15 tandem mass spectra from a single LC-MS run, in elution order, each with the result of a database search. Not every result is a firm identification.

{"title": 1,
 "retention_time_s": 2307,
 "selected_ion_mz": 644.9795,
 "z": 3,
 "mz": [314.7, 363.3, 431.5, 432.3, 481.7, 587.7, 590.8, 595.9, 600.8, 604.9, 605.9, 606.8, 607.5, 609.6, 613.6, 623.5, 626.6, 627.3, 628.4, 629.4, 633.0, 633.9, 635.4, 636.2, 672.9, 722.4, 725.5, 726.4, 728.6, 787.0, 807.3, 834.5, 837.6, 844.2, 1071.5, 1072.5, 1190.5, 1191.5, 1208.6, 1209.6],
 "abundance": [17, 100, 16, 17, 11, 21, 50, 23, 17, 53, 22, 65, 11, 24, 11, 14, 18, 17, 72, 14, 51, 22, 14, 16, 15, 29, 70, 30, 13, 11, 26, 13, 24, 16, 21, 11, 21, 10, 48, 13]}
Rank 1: N(deam)GSTEVRPGGDHPPGEVAR (fairly confident, 85%) or none of these (doubtful, 15%)
Intensity explained: 61%
Peak identities:
y6: 628.4
y6^2: 314.7
y7: 725.5
y7^2: 363.3
y13^2: 672.9
y14^2: 722.4
y15^2: 787.0
y16^2: 837.6
y18^3: 606.8
b11: 1071.5
b12: 1208.6
b12^2: 604.9
b12-18: 1190.5
b12-18^2: 595.9
y6 iso1: 629.4
y7 iso1: 726.4
b11 iso1: 1072.5
b12-18 iso1: 1191.5
b12 iso1: 1209.6

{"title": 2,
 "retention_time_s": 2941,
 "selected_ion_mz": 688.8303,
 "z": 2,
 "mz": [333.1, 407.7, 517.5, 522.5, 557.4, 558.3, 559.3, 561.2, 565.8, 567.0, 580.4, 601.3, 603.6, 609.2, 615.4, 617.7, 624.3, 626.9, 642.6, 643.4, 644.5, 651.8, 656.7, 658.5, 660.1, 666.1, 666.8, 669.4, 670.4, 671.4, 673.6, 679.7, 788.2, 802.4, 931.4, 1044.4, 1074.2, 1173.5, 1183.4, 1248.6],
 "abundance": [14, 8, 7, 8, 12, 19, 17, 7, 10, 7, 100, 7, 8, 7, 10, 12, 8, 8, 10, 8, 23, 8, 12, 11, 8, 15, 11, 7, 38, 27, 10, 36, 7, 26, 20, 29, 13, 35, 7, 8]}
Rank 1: (cam)-C(cam)DLEDERVVGK (tentative, 60%) or C(cam)D(cam)LEDERVVGK (doubtful, 15%) or none of these (doubtful, 25%)
Same sequence; the site is what is uncertain.
Peak identities for the leading candidate:
y5: 558.3
y7: 802.4
y8: 931.4
y9: 1044.4
y10^2: 580.4
b2: 333.1
b9: 1173.5
y6-18: 669.4
y6-17: 670.4
parent-18^2: 679.7

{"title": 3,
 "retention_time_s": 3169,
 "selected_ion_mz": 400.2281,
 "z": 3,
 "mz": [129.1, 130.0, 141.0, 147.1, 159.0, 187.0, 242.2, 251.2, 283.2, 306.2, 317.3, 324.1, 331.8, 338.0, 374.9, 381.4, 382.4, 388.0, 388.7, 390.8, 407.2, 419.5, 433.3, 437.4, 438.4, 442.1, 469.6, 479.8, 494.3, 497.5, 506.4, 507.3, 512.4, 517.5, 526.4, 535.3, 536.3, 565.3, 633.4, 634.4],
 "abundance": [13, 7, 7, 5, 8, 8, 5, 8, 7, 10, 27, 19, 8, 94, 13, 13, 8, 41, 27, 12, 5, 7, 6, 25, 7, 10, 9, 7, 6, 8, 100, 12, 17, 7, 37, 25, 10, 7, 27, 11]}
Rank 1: GEHLKPEFLK at M+1 (confident, 99%)
Intensity explained: 60%
Peak identities:
y1: 147.1
y3: 407.2
y4: 536.3
y5: 633.4
y5^2: 317.3
y6^2: 381.4
y8^2: 506.4
y8^3: 338.0
b2: 187.0
b3: 324.1
b5: 565.3
b5^2: 283.2
b6^2: 331.8
b9^2: 526.4
y1-18: 129.1
y2-18: 242.2
b3-18: 306.2
y5 iso1: 634.4

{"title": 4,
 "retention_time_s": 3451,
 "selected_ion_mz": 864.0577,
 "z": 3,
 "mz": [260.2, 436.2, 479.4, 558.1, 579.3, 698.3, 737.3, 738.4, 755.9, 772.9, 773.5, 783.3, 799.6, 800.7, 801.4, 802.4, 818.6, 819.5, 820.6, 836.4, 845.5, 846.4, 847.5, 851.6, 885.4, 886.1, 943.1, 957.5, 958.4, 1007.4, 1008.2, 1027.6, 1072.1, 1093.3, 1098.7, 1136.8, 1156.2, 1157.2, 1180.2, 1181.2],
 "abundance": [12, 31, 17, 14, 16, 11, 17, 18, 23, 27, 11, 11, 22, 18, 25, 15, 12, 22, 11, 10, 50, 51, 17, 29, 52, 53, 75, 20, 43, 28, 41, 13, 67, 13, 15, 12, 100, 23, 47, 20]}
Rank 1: QTSEEEDGPAAC(cam)QEVPAREEDLK at M+2 (fairly confident, 90%)
Intensity explained: 54%
Peak identities:
y2: 260.2
y8: 957.5
y8^2: 479.4
y12^2: 737.3
y13^2: 772.9
y16^2: 885.4
y17^2: 943.1
y18^2: 1007.4
y19^2: 1072.1
y20^2: 1136.8
y21^2: 1180.2
b7: 819.5
y14-18^2: 799.6
b7-18: 801.4
b20-18^2: 1098.7
b21-18^2: 1156.2
b11^2 or b5-17: 558.1
b7-18 iso1: 802.4
b7 iso1: 820.6

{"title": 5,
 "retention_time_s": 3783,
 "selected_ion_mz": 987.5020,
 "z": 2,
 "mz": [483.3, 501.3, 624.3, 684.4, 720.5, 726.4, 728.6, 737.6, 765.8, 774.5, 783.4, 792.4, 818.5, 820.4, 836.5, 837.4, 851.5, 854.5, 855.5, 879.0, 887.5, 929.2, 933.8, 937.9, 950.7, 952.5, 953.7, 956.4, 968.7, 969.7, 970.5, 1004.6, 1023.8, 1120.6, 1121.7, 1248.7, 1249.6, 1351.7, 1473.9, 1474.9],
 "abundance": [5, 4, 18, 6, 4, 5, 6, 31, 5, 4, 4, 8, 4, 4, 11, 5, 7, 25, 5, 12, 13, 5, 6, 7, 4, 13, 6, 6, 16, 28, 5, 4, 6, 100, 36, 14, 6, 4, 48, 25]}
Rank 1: VTN(deam)GQPQQPATGAVSGGYIK (fairly confident, 85%) or none of these (doubtful, 15%)
Intensity explained: 73%
Peak identities:
y6: 624.3
y9: 851.5
y10: 952.5
y12: 1120.6
y13: 1248.7
y15: 1473.9
y15^2: 737.6
y18^2: 887.5
b5: 501.3
b7: 726.4
b8: 854.5
y16-18^2: 792.4
b5-18: 483.3
b8-18: 836.5
b10-18: 1004.6
b8 iso1: 855.5
y10 iso1: 953.7
y12 iso1: 1121.7
y13 iso1: 1249.6
y15 iso1: 1474.9

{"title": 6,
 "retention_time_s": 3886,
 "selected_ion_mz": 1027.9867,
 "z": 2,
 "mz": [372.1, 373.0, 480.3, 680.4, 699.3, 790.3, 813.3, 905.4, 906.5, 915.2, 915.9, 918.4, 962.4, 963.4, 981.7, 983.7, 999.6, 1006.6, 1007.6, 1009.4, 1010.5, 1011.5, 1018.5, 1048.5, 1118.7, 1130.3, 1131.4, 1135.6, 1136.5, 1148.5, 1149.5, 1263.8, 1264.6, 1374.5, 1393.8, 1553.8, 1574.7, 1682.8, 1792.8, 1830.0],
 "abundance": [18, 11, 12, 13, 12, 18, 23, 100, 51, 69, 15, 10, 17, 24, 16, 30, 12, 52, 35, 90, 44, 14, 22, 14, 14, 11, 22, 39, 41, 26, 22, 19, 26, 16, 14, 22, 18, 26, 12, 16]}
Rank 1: SHFEC(cam)EKETPQ(deam)SLAFSR at M+1 (fairly confident, 90%)
Intensity explained: 45%
Peak identities:
y4: 480.3
y6: 680.4
y8: 906.5
y10: 1136.5
y11: 1264.6
y12: 1393.8
y13: 1553.8
y14: 1682.8
y15: 1830.0
y15^2: 915.2
b3: 372.1
b6: 790.3
b7: 918.4
b9: 1148.5
b11: 1374.5
b13: 1574.7
b15: 1792.8
b9-17: 1131.4
parent-18^2: 1018.5
b9 iso1: 1149.5

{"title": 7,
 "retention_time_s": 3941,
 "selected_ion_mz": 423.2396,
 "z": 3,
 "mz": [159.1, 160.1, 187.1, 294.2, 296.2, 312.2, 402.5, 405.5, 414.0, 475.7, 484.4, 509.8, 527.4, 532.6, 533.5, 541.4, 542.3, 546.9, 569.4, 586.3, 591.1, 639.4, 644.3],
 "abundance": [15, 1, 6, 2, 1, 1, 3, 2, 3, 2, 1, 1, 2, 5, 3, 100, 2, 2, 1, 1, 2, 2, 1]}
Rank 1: unknown

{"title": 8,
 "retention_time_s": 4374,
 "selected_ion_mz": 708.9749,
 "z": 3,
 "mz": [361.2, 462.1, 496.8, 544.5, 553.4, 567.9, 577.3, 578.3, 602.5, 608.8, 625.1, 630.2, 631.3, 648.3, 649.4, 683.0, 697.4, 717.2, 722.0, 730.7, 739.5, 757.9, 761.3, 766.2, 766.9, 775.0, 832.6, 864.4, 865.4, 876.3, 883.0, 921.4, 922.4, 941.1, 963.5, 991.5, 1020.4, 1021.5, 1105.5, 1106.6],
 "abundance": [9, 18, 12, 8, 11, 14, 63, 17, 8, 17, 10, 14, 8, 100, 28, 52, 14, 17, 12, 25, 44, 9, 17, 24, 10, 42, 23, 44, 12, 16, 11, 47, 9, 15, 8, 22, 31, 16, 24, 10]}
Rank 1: (cam)-GDRSEDFGVNDDLADTDAR (tentative, 40%) or GDRSED(cam)FGVNDDLADTDAR (doubtful, 10%) or GD(cam)RSEDFGVNDDLADTDAR (doubtful, 10%) or GDRSE(cam)DFGVNDDLADTDAR (doubtful, 10%) or none of these (doubtful, 30%)
Same sequence; the site is what is uncertain.
Peak identities for the leading candidate:
y3: 361.2
y4: 462.1
y5: 577.3
y6: 648.3
y7: 761.3
y8: 876.3
y9: 991.5
y10: 1105.5
y10^2: 553.4
b6: 717.2
b7: 864.4
b8: 921.4
b9: 1020.4
b10^2: 567.9
b11^2: 625.1
b12^2: 683.0
b13^2: 739.5
b14^2: 775.0
b15^2: 832.6
b16^2: 883.0
y6-18: 630.2
y5 iso1: 578.3
y6 iso1: 649.4
b7 iso1: 865.4
b8 iso1: 922.4
b9 iso1: 1021.5
y10 iso1: 1106.6

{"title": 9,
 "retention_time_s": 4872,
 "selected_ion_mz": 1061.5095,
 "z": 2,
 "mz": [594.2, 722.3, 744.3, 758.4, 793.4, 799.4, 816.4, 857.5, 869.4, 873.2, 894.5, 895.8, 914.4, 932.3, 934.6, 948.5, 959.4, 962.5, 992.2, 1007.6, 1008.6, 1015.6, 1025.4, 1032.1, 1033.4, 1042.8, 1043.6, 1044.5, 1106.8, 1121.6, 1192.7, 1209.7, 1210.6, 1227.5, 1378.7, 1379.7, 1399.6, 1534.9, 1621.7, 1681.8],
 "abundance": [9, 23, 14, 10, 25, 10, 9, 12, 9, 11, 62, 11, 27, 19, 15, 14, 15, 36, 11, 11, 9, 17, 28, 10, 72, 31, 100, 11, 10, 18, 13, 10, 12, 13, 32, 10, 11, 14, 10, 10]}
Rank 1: EELQ(deam)SGVDAANITAQQYQR (leaning, 65%) or EELQSGVDAANITAQQYQR at M+1 (doubtful, 30%)
Deamidation and a 13C precursor both add about 1 Da.
Peak identities for the leading candidate:
y5: 722.3
y6: 793.4
y7: 894.5
y8: 1007.6
y9: 1121.6
y10: 1192.7
y12: 1378.7
y14: 1534.9
y15: 1621.7
b7: 744.3
b12-18: 1210.6
y8 iso1: 1008.6
y12 iso1: 1379.7

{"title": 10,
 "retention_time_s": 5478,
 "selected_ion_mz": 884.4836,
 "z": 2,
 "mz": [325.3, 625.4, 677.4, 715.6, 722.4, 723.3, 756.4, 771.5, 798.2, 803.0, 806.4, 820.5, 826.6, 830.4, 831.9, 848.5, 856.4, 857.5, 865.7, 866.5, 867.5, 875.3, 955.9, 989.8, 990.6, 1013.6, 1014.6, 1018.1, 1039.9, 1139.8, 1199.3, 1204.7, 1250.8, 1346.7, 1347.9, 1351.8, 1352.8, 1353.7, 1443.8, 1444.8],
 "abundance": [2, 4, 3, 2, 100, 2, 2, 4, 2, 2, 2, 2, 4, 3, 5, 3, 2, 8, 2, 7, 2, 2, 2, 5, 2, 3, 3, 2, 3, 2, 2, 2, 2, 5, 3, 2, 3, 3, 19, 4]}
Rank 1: not identified

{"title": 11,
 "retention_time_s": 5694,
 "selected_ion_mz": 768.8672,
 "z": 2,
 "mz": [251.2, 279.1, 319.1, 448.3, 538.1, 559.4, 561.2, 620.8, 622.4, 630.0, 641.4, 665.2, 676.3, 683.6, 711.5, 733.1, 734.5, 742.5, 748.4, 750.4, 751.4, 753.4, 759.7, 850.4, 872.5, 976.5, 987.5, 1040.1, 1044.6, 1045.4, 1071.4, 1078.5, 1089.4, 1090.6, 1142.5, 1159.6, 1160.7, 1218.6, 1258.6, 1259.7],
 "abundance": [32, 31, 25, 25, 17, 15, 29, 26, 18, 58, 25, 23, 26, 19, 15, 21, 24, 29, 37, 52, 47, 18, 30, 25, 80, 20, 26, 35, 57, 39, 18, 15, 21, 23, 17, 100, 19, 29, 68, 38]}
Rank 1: FMVDGDTPLIEN(deam)GK (fairly confident, 95%)
Intensity explained: 66%
Peak identities:
y3: 319.1
y4: 448.3
y5: 561.2
y8: 872.5
y9: 987.5
y10: 1044.6
y11: 1159.6
y12: 1258.6
y12^2: 630.0
b2: 279.1
b6: 665.2
b9: 976.5
b10: 1089.4
b11: 1218.6
y7-18: 753.4
y11-17: 1142.5
y12-18^2: 620.8
b7-18: 748.4
a2: 251.2
parent-18^2: 759.7
y10 iso1: 1045.4
y11 iso1: 1160.7
y12 iso1: 1259.7

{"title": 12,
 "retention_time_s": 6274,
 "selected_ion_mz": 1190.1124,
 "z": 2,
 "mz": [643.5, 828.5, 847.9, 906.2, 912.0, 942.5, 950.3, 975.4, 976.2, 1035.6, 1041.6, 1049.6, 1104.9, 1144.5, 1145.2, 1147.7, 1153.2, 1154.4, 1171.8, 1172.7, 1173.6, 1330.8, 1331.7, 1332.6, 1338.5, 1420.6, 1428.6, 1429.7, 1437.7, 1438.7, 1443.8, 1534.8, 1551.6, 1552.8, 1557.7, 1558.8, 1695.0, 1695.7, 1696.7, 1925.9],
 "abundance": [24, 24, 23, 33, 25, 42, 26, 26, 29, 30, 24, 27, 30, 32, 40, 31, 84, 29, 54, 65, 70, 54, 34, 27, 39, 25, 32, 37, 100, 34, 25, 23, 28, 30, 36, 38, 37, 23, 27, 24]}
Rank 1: (cam)-NGLLTEHNIC(cam)EVNGQNVIGLK (tentative, 45%) or NGLLTE(cam)HNIC(cam)EVNGQNVIGLK (doubtful, 10%) or none of these (tentative, 45%)
Same sequence; the site is what is uncertain.
Peak identities for the leading candidate:
y6: 643.5
y8: 828.5
y9: 942.5
y10: 1041.6
y12: 1330.8
y13: 1443.8
y14: 1557.7
y15: 1695.0
y15^2: 847.9
y20^2: 1104.9
b9: 1049.6
b11: 1338.5
b12: 1437.7
b13: 1551.6
b17^2: 975.4
b12-17: 1420.6
b13-17: 1534.8
y12 iso1: 1331.7
b12 iso1: 1438.7
b13 iso1: 1552.8
y14 iso1: 1558.8

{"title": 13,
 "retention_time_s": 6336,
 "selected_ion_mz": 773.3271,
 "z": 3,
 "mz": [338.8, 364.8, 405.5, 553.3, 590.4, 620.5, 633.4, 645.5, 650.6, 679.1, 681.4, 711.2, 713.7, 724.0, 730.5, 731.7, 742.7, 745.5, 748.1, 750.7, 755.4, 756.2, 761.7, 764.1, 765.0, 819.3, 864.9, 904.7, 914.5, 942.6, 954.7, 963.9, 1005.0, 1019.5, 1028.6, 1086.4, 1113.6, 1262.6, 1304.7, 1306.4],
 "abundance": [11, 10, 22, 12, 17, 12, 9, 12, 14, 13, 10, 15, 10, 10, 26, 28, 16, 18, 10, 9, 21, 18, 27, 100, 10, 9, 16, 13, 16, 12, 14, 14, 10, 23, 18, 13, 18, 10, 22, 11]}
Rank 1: C(cam)C(cam)GLVN(deam)GAADWGNNFQENYK (leaning, 80%) or none of these (doubtful, 20%)
Peak identities:
y4: 553.3
y5: 681.4
y7: 942.6
y9: 1113.6
y10^2: 650.6
y15^2: 864.9
y16^2: 914.5
b5: 590.4
b10: 1019.5
b12: 1262.6
b15^2: 819.3
b18^2: 1005.0
b19^2: 1086.4

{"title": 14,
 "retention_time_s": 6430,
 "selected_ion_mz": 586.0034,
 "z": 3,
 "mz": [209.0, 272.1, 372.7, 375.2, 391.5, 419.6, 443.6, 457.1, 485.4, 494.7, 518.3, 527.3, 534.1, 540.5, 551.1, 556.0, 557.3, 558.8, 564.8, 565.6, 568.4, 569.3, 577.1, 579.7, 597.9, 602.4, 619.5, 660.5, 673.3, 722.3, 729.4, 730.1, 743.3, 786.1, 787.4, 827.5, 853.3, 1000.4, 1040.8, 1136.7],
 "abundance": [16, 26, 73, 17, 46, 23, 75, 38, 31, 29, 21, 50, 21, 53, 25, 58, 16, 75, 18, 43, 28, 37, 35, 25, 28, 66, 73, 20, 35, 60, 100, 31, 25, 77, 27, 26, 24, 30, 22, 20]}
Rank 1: (cam)-KILQALEFHTVPFR (tentative, 45%) or K(cam)ILQALEFHTVPFR (tentative, 45%)
Same sequence; the site is what is uncertain.
Peak identities for the leading candidate:
y3: 419.6
y4: 518.3
y5: 619.5
y11^2: 673.3
y12^2: 729.4
y13^2: 786.1
b4: 540.5
b9^2: 569.3
b11-18^2: 660.5

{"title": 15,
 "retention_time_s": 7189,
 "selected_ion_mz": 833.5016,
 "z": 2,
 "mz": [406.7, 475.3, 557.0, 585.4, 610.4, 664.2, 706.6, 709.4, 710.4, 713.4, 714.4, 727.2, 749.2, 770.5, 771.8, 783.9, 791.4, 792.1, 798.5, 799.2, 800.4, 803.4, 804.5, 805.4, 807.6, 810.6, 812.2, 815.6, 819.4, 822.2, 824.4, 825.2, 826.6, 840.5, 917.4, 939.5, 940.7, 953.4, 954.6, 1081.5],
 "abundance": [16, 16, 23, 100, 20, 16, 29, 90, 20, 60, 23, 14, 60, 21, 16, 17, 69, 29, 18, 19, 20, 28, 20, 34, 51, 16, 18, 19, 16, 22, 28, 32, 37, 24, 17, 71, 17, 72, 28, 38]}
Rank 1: (cam)-AVEVATVLIQPTVLR (doubtful, 25%) or AVE(cam)VATVLIQPTVLR (doubtful, 5%) or none of these (leaning, 70%)
Same sequence; the site is what is uncertain.
Peak identities for the leading candidate:
y5: 585.4
y6: 713.4
y7: 826.6
y8: 939.5
b7: 727.2
b8: 840.5
b9: 953.4
b10: 1081.5
b6-18: 610.4
b7-18: 709.4
parent-18^2: 824.4
b7-18 iso1: 710.4
y6 iso1: 714.4
y8 iso1: 940.7
b9 iso1: 954.6

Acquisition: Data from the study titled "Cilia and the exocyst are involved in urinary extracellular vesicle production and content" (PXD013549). Sample species: Canis lupus familiaris. Proteins were digested with trypsin. Instrument = LTQ Orbitrap Elite. Expect fragment mass errors of up to 0.5 m/z.